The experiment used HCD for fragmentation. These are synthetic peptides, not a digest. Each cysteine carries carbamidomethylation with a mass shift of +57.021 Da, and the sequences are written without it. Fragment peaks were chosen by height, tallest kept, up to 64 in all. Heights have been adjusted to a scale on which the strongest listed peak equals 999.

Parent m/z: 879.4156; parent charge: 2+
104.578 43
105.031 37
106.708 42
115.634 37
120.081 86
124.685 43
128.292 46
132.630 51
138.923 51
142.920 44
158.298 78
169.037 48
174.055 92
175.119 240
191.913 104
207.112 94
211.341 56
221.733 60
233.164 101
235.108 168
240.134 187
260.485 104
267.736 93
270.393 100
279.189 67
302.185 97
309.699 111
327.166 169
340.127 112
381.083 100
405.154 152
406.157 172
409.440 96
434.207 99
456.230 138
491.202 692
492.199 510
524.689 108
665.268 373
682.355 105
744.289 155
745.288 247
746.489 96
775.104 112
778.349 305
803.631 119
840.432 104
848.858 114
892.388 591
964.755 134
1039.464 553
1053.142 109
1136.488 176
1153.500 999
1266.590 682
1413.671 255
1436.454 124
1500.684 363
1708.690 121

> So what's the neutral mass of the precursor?
Multiplying (m/z − 1.00728) by 2 gives a neutral mass of 1756.817 Da.

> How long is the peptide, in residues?
Length: 15 residues.

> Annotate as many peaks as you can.
120.081 is imm F | 175.119 is y1 | 207.112 is int(SF-CO) | 235.108 is int(SF) | 240.134 is b3-H2O | 327.166 is b4-H2O | 665.268 is y5 | 778.349 is y6 | 892.388 is y7 | 1039.464 is y8 | 1136.488 is y9-NH3 | 1153.500 is y9 | 1266.590 is y10 | 1413.671 is y11 | 1500.684 is y12

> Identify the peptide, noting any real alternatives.
#1 ASVSFLNFNLSNCER | 99%

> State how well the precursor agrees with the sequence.
The expected m/z is 879.4174, making the error -2.1 ppm.